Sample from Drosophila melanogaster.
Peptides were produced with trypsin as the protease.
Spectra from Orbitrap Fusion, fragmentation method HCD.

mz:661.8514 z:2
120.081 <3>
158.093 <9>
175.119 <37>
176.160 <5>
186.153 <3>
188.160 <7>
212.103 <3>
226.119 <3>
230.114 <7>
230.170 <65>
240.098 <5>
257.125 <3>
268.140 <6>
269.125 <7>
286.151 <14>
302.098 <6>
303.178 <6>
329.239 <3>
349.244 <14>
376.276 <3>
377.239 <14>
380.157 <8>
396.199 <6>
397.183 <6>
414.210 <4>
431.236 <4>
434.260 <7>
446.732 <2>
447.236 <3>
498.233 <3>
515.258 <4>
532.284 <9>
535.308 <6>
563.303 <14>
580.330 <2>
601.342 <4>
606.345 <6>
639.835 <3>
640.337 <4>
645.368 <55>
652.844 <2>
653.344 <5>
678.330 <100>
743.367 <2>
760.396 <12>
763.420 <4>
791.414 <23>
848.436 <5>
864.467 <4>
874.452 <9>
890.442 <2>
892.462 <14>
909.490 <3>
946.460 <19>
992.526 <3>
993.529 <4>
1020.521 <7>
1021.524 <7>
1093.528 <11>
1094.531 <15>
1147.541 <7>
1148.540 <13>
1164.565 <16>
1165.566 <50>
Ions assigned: 120.08 imm. F | 158.09 y1-NH3 | 175.12 y1 | 212.10 internal-TQ-H2O | 230.11 internal-TQ | 230.17 cleaved tag | 257.13 internal-QQ | 286.15 y2-NH3 | 302.10 internal-GED | 303.18 y2 | 349.24 a1 | 377.24 b1 | 414.21 y3-NH3 | 431.24 y3 | 434.26 b2 | 515.26 y4-NH3 | 532.28 y4 | 535.31 a3 | 563.30 b3 | 645.37 y5 | 652.84 parent-H2O^2 | 678.33 b4 | 743.37 y6-NH3 | 760.40 y6 | 763.42 a5 | 791.41 b5 | 864.47 a6 | 874.45 b6-H2O | 892.46 b6 | 946.46 y8 | 992.53 a7 | 1020.52 b7 | 1021.52 b7 iso1
Hits:
* (+229.16)-FGEDITQQR, probability 99%
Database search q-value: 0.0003
Protein: GH16847p (Tbc1d8-9, Q9VP46)
Taxon: Drosophila melanogaster
Observed mass: 1321.688 Da
Order taken from the database: none